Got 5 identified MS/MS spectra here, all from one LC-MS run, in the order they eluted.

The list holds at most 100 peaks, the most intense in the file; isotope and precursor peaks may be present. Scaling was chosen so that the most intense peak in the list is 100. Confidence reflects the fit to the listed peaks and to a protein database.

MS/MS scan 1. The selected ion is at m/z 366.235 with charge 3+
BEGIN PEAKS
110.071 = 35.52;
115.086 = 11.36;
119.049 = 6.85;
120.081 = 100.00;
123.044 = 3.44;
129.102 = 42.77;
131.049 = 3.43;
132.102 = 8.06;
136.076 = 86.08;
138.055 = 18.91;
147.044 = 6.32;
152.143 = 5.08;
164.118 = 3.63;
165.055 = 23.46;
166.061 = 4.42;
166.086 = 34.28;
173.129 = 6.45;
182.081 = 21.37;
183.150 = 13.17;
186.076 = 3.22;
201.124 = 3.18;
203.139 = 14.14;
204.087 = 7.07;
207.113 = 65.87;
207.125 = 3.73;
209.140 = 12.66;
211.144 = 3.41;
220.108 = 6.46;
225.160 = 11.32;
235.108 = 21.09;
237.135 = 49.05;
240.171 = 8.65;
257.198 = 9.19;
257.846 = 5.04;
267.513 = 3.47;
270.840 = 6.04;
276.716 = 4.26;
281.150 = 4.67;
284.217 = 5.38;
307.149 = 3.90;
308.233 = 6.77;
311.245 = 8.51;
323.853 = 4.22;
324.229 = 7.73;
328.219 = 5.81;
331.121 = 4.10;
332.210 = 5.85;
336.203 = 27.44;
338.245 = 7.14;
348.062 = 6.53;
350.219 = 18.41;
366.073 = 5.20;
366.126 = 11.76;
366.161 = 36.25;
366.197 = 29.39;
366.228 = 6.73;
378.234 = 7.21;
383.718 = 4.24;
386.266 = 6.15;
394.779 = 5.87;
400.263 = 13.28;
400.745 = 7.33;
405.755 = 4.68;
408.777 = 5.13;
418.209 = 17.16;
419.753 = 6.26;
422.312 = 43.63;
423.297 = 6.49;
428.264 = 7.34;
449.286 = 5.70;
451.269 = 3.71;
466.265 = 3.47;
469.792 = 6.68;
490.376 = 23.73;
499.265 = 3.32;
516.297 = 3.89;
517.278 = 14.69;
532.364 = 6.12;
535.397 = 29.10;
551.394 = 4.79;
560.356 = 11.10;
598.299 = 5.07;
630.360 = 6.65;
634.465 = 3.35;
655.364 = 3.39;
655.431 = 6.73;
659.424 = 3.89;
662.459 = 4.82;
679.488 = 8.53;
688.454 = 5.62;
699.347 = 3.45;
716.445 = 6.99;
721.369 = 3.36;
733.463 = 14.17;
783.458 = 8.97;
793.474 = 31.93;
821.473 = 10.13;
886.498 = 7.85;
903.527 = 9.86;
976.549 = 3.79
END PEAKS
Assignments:
110.071,imm(H)
129.102,b2 2+
136.076,imm(Y)
182.081,y1
240.171,b2-NH3
257.198,b2
281.150,y2
324.229,internal PLL
336.203,internal VHV
350.219,internal LVH
400.263,b7-NH3 2+
408.777,b7 2+
418.209,y3
423.297,internal PLLV
449.286,internal LVHV
499.265,y4-H2O
517.278,y4
560.356,internal PLLVH
630.360,y5
659.424,internal PLLVHV
662.459,b6-NH3
679.488,b6
Likeliest peptide: KKPLLVHVY (very strong)
Theoretical neutral mass: 1095.6805 Da
Bonds covered: 6 of 8
Organism: Homo sapiens

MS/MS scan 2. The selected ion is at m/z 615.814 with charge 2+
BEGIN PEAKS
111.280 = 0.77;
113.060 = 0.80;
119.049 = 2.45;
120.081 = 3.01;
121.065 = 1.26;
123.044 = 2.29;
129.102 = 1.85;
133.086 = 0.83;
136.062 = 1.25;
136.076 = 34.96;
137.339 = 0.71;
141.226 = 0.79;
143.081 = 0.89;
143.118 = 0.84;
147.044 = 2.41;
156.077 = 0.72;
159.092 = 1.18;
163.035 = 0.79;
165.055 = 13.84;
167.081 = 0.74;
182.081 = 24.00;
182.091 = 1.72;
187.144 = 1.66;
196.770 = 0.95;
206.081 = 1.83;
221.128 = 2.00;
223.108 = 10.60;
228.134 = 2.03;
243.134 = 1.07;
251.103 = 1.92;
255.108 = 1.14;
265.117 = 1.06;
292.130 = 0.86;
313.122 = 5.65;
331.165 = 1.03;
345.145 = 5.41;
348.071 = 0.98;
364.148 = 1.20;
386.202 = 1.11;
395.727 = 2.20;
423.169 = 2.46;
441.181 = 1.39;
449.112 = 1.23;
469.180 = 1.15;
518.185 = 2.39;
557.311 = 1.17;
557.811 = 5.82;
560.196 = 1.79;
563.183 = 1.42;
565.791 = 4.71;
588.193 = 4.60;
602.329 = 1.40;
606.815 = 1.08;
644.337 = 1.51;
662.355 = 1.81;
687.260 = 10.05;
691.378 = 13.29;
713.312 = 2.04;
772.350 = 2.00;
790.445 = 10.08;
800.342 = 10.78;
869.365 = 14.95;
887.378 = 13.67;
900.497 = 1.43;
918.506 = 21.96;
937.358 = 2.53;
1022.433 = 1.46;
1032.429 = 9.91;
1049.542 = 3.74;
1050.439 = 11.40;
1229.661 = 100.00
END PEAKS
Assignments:
136.076,imm(Y)
182.081,y1
313.122,y2
386.202,internal SAVQ
395.727,b7 2+
423.169,y3-H2O
441.181,y3
602.329,b5-H2O
606.815,precursor-H2O 2+
691.378,b6
790.445,b7
900.497,b8-H2O
918.506,b8
1049.542,b9
Likeliest peptide: KQYISAVQMY (strong)
Theoretical neutral mass: 1229.6114 Da
Bonds covered: 4 of 9
Organism: Homo sapiens

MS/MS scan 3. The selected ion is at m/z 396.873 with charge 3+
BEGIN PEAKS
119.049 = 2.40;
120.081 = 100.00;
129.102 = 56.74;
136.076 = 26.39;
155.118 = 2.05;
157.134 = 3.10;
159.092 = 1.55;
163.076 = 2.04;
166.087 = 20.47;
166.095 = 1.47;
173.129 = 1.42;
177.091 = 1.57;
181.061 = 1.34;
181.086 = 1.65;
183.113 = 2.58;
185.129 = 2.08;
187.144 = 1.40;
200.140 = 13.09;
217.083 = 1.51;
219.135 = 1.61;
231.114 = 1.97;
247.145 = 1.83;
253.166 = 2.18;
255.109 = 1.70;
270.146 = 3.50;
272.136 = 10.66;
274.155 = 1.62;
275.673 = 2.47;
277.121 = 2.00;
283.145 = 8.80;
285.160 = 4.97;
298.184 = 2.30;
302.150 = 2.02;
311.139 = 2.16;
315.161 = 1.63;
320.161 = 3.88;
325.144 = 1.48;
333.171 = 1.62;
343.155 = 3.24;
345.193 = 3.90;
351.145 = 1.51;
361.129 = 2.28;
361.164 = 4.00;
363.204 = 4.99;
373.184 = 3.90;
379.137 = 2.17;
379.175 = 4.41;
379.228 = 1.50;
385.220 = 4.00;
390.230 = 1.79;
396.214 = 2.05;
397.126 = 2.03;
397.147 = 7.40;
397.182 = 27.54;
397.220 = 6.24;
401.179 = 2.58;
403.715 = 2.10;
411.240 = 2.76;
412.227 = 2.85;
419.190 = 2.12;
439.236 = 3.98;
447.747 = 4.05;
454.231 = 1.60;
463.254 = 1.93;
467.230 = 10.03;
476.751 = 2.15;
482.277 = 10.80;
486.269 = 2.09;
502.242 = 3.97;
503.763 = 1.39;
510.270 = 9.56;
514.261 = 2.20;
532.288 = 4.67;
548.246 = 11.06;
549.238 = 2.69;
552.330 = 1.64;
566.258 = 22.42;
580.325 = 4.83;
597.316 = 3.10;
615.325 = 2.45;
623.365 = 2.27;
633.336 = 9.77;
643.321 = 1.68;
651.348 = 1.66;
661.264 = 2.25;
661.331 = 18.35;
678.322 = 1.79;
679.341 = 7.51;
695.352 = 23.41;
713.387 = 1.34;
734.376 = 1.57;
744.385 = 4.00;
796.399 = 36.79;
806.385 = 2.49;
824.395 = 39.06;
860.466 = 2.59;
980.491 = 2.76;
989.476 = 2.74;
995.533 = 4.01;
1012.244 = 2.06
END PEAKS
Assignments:
120.081,imm(F)
136.076,imm(Y)
166.087,y1
183.113,b2-NH3
200.140,b2
272.136,internal RD
277.121,y2-H2O
283.145,internal YF-CO
311.139,internal YF
345.193,b3-H2O
363.204,b3
385.220,internal IRD
390.230,b6 2+
401.179,internal RDE
439.236,b7-NH3 2+
447.747,b7 2+
482.277,a4
510.270,b4
514.261,internal IRDE
532.288,internal FIRD
548.246,y4-H2O
549.238,y4-NH3
566.258,y4
580.325,internal YFIR
661.331,y5-H2O
679.341,y5
989.476,y7
Likeliest peptide: AKYFIRDEF (very strong)
Theoretical neutral mass: 1187.5975 Da
Bonds covered: 7 of 8
Organism: Homo sapiens

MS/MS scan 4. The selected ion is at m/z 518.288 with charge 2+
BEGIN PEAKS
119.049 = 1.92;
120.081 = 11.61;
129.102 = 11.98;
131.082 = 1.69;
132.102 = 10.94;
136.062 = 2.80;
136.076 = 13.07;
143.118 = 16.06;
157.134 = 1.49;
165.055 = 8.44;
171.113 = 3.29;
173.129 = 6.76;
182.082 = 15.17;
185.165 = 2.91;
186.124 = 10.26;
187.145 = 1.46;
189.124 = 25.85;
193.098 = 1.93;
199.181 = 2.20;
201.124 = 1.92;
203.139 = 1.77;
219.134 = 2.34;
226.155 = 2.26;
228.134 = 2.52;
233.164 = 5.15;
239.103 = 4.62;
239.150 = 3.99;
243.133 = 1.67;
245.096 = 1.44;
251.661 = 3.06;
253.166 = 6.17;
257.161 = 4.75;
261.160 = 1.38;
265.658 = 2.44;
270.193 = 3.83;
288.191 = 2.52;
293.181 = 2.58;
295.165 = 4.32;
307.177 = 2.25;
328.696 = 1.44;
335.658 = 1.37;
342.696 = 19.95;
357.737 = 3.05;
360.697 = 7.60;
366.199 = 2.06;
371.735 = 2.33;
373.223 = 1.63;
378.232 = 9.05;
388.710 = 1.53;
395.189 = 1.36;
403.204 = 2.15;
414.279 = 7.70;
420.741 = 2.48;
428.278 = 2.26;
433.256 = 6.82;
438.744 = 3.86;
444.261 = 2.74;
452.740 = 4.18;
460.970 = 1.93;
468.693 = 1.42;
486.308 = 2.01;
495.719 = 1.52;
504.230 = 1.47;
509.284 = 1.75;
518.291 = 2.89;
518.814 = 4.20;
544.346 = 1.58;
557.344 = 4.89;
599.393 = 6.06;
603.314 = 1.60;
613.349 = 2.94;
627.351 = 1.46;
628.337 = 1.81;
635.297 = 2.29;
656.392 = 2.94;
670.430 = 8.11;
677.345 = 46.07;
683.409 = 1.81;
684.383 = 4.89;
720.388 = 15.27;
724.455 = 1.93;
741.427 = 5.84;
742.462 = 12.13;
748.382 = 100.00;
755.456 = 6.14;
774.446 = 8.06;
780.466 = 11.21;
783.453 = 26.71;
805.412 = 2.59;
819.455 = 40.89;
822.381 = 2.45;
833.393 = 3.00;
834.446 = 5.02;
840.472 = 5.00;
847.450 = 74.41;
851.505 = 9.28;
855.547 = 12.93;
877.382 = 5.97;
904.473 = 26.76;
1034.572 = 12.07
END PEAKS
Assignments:
132.102,y1
136.076,imm(Y)
171.113,y2-H2O
189.124,y2
228.134,internal AVG
245.096,internal PM[Oxidation]
253.166,b2-NH3
265.658,b4 2+
270.193,b2
288.191,y3
433.256,b3
452.740,b8 2+
509.284,precursor-H2O 2+
603.314,y6
613.349,b5-CH4SO
677.345,b5
684.383,b6-CH4SO
720.388,a6
748.382,b6
783.453,b7-CH4SO
819.455,a7
840.472,b8-CH4SO
847.450,b7
904.473,b8
Likeliest peptide: LRYPM[Oxidation]AVGL (very strong)
Theoretical neutral mass: 1034.5583 Da
Bonds covered: 7 of 8
Organism: Homo sapiens

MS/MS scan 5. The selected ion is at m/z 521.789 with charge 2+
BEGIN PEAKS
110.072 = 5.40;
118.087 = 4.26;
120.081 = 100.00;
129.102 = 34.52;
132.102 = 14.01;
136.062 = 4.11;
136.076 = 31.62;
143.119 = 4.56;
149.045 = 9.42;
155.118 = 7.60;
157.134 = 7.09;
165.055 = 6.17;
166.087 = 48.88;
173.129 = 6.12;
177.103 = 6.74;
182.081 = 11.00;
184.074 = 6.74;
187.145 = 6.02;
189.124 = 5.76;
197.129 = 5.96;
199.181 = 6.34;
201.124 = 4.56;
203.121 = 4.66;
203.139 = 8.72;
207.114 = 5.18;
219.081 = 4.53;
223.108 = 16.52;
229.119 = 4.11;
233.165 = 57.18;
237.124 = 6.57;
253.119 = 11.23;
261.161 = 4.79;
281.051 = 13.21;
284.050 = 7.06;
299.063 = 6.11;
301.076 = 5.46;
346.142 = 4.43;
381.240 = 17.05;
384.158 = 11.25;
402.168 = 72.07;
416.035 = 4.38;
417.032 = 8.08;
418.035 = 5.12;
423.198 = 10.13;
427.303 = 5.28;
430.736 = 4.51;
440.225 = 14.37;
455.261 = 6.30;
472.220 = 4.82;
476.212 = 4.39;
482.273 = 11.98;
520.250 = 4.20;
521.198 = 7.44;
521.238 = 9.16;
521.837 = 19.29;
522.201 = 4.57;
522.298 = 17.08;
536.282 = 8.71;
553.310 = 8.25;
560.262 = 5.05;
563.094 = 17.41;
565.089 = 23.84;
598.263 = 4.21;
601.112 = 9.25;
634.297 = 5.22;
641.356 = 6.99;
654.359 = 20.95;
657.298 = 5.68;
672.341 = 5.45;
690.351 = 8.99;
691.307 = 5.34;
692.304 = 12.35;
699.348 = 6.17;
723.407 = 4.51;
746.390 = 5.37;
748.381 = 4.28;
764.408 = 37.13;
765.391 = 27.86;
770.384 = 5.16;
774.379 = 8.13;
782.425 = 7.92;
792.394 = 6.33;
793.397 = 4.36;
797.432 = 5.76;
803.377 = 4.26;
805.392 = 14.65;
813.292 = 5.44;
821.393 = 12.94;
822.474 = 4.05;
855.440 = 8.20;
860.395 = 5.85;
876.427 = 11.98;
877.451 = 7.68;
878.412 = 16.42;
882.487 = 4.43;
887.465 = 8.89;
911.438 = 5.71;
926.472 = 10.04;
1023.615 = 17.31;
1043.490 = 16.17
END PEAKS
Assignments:
110.072,imm(H)
120.081,imm(F)
132.102,y1
229.119,y2-NH3
233.165,a2
261.161,b2
423.198,y4-NH3
440.225,y4
536.282,y5-NH3
553.310,y5
654.359,y6
764.408,y7-H2O
765.391,y7-NH3
782.425,y7
797.432,b7
Likeliest peptide: FLQTLGHNL (very strong)
Theoretical neutral mass: 1041.5607 Da
Bonds covered: 6 of 8
Organism: Homo sapiens

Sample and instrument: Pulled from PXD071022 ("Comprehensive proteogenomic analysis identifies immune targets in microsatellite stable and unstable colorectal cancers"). Organism(s): Homo sapiens. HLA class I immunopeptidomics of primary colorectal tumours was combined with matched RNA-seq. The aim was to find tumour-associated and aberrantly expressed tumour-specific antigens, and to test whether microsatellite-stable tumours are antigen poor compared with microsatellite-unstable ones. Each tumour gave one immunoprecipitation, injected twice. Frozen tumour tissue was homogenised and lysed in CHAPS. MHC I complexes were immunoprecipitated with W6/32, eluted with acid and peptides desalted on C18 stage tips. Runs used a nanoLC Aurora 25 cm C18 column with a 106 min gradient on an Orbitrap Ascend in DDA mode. Sample conditions: material: primary tumor tissue (colon); clinical group: colorectal adenocarcinoma; extract: HLA class I peptides (W6/32 immunoprecipitation). Protease: none. Data acquired on Orbitrap Ascend.